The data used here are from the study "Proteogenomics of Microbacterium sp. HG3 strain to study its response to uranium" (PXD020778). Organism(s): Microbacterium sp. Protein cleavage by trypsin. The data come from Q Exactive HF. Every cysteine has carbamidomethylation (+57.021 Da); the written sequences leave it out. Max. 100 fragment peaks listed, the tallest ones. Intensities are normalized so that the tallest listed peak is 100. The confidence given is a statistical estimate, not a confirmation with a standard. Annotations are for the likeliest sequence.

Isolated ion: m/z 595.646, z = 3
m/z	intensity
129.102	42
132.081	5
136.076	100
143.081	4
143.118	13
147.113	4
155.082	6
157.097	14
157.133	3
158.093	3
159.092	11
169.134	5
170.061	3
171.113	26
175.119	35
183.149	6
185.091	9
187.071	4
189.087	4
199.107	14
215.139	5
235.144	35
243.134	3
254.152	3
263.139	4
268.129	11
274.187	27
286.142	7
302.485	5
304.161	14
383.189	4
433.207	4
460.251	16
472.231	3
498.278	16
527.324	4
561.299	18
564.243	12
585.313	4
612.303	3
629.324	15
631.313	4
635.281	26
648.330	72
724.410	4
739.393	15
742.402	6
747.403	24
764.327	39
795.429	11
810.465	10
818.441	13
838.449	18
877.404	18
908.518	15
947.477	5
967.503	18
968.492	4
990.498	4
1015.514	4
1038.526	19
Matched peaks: 175.119 [y1], 274.187 [y2], 460.251 [y4], 561.299 [y5], 648.330 [y6], 747.403 [y7], 818.441 [y8], 947.477 [y9], 472.231 [b3], 585.313 [b4], 739.393 [b6], 838.449 [b7], 967.503 [b8], 1038.526 [b9], 158.093 [y1-NH3], 631.313 [y6-NH3], 810.465 [a7], 254.152 [int. PGV], 268.129 [int. GVE-H2O], 286.142 [int. GVE], 159.092 [W immonium]
Rank 1: WERIPGVEAVSTGEVR (secure)
Modified residues: none
Elemental formula: C78H125N23O25
Monoisotopic mass: 1783.9217 Da
Cleavages seen: 11 of 15
Neutral mass: 1783.916 Da
Residues the ladder does not order: W1-R3, P5-G6, G13-E14